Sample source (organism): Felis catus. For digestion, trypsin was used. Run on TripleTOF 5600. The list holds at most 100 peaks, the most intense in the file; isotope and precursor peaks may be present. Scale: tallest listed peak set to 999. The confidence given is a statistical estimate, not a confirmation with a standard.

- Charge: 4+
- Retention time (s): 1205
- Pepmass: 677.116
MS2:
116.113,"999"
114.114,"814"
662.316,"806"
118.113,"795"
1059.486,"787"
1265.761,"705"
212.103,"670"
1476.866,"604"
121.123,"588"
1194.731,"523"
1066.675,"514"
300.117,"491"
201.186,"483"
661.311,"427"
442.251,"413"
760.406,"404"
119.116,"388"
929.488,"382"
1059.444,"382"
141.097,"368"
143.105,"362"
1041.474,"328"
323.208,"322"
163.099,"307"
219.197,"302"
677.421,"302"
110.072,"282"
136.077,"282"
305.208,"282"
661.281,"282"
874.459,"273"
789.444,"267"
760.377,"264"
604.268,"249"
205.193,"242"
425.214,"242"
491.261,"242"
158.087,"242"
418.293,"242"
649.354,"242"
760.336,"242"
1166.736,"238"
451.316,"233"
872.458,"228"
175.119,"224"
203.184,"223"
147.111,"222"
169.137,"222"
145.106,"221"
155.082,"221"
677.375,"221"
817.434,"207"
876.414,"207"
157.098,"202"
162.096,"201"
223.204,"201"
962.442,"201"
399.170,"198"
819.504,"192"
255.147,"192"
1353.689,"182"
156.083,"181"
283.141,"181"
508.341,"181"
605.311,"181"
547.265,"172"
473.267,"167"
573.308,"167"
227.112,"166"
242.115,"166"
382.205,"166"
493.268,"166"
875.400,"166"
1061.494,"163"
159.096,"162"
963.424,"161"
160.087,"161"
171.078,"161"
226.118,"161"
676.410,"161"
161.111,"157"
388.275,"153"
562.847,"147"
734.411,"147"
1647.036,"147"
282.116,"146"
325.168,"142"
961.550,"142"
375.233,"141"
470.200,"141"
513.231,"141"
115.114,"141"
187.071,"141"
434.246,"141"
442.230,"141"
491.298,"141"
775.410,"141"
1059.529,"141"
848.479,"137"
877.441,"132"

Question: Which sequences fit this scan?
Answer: (+304.21)-IK(+304.21)TDGAAPNVAPSDVGGGGGSNR
Reliability: very strong

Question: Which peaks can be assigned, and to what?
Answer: y1+ at 175.119, y6+ at 547.265, y7+ at 604.268, y8+ at 661.311, y9+ at 760.377, y10+ at 875.400, y11+ at 962.442, y12+ at 1059.486, b1+ at 418.293, b4+ at 1066.675, b6+ at 1194.731, b7+ at 1265.761, b9+ at 1476.866, y12-H2O+ at 1041.474, a6+ at 1166.736, int APN at 283.141, int PSD at 300.117, int PSDVGG at 513.231, reporter ion at 114.114, reporter ion at 115.114, reporter ion at 116.113, reporter ion at 118.113, reporter ion at 119.116, reporter ion at 121.123

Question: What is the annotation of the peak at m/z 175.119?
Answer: Assignment for m/z 175.119: y1+, i.e. the last residue (R), charge 1+.

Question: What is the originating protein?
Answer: Contactin-1 (CNTN1, A0ABI7YJX7), residues 699 to 721.

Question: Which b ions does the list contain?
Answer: b1, b4, b6, b7 and b9.